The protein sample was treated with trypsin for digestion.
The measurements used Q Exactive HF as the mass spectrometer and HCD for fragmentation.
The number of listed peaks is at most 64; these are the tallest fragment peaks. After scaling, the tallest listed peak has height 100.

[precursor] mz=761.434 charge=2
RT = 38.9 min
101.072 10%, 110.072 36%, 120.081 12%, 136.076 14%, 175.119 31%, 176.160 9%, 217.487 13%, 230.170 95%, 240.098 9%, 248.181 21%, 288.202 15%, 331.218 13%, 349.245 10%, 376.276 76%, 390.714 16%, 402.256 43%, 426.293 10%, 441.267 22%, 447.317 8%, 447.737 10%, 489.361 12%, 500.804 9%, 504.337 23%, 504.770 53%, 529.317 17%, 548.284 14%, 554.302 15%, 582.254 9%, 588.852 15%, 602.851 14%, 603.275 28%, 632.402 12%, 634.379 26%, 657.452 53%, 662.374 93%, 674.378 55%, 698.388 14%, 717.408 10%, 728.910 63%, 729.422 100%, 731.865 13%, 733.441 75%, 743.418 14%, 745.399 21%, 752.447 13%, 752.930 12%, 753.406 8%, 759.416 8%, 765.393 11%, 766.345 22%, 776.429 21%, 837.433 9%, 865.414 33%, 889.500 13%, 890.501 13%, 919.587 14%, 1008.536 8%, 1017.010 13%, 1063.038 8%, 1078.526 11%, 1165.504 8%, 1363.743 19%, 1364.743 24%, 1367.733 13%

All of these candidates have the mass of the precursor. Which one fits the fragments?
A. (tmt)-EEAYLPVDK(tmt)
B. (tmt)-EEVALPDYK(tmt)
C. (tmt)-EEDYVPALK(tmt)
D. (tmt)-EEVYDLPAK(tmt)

Answer: C

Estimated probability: 99%
Identified fragments:
- 136.08: immonium Y
- 230.17: whole tag
- 331.22: a1
- 376.28: y1
- 489.36: y2
- 603.28: b3
- 657.45: y4
- 766.35: b4
- 865.41: b5
- 919.59: y6